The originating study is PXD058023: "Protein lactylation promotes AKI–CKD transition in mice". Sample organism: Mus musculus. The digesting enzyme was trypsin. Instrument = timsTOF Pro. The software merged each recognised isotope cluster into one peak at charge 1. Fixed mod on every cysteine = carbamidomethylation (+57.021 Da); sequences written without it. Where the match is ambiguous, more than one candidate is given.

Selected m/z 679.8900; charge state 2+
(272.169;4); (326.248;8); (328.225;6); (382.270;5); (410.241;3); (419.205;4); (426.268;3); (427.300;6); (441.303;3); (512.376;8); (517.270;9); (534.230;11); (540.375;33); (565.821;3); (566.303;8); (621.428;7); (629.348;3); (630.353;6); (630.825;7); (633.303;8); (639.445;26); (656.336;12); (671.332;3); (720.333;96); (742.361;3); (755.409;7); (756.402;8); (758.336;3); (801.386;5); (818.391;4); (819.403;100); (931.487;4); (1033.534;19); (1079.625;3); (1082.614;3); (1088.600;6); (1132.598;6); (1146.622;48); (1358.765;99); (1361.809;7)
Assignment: VLLK[+86.0368]VSVDM[+15.9949]PR
Confidence: high, 90%
PTMs: hydroxyisobutyrylation on K4 and oxidation on M9
Molecular formula: C60H107N15O18S
Calculated monoisotopic mass: 1357.7639 Da
Mass error: +1.1 ppm
Intensity explained: 86%
Backbone bonds with an ion: 9 of 10
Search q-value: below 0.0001
Precursor neutral mass: 1357.765 Da
Peak assignments:
mz,ion
272.169,y2
419.205,y3
534.230,y4
633.303,y5
720.333,y6
819.403,y7
1033.534,y8
517.270,y8++
1146.622,y9
630.353,y10++
326.248,b3
540.375,b4
639.445,b5
656.336,y6-CH4SO
755.409,y7-CH4SO
801.386,y7-H2O
1082.614,y9-CH4SO
621.428,b5-H2O
512.376,a4
1358.765,parent
328.225,int(LK[+86.0368])
441.303,int(LLK[+86.0368])